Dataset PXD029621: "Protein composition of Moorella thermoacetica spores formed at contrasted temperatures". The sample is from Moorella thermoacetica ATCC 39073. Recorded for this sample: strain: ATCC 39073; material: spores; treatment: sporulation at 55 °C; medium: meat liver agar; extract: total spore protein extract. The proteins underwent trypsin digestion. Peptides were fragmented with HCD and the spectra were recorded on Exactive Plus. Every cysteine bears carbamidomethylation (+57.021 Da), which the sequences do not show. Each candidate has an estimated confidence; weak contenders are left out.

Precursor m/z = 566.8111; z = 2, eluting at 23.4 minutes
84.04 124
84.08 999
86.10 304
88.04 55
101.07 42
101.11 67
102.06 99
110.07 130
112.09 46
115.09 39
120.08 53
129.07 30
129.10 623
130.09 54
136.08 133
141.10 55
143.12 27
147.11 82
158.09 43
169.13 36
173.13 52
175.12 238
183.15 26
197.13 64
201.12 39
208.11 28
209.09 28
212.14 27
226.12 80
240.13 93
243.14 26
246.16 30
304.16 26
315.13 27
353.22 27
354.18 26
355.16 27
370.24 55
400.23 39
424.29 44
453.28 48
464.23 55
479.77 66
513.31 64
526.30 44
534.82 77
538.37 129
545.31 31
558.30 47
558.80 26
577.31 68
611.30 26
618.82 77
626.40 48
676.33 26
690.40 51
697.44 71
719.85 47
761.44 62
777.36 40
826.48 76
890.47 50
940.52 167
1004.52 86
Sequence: KNEALLAM[+15.9949]AR (99%)
Formula: C47H85N15O15S | Precursor error: +0.5 ppm | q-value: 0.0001 | Residues the ladder does not order: A7-M8
Marked peaks: E-H2O immonium at 84.04, K-NH3 immonium at 84.08, L/I immonium at 86.10, a1 at 101.11, E immonium at 102.06, R-NH3 immonium at 112.09, y1-NH3 at 158.09, y1 at 175.12, b2-NH3 at 226.12, b2 at 243.14, y2 at 246.16, internal NEA at 315.13, b3-H2O at 354.18, b3-NH3 at 355.16, y4-CH4SO at 400.23, y4 at 464.23, y5-CH4SO at 513.31, p-CH4SO 2+ at 534.82, y5 at 577.31, y6-CH4SO at 626.40, y6 at 690.40, y7-CH4SO at 697.44, y7 at 761.44, y8-CH4SO at 826.48, y8 at 890.47, y9-CH4SO at 940.52, y9 at 1004.52